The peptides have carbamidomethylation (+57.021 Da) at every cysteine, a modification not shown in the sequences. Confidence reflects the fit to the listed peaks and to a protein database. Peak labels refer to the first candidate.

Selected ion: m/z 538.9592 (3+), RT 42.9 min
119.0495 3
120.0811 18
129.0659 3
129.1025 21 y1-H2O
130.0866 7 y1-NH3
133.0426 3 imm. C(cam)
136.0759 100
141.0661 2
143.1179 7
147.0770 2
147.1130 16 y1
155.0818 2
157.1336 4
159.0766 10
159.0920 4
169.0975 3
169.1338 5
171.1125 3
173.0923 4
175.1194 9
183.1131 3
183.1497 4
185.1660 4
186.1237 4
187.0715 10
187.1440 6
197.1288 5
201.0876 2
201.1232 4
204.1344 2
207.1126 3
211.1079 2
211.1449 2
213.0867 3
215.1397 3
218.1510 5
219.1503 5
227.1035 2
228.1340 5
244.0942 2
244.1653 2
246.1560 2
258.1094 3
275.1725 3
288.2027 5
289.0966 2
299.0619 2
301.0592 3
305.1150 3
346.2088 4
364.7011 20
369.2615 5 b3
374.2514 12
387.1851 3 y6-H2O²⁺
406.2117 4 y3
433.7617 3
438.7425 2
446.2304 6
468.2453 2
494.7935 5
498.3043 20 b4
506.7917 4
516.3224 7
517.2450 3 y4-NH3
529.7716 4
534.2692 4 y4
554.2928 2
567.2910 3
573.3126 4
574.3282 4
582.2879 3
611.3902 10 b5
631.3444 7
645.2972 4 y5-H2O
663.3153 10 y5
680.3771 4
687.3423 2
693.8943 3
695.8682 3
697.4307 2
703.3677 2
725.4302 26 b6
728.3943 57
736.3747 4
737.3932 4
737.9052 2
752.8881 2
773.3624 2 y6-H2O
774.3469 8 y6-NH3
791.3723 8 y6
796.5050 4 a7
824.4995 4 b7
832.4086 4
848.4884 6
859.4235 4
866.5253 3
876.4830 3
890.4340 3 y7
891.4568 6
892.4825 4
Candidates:
#1 RLVELNVQEQCVK, 99%
Monoisotopic mass: 1613.8559 Da
Mass error: -0.1 ppm
Intensity explained: 25%
Cleavages seen: 9 of 12
Protein match: carbonic anhydrase (Esi_0368_0022, D8LLJ1)
Protein positions: 320-332
Apparently also in the isolation window: DAYPDGLAGAK, charge 2, m/z 539.26; its peaks: b2 = 187.0715; y2 = 218.1510; y3 = 275.1725; y4 = 346.2088; y7 = 631.3444; y8 = 728.3943; y9 = 891.4568

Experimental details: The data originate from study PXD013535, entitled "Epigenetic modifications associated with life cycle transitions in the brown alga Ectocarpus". Origin (species): Ectocarpus siliculosus. Sample conditions: strain: Ec32; material: histones from isolated nuclei; extract: acid-extracted histones, SDS-PAGE gel band, protease digest. Digestion enzyme: trypsin. Tandem mass spectra were obtained on Q Exactive HF-X by means of HCD fragmentation.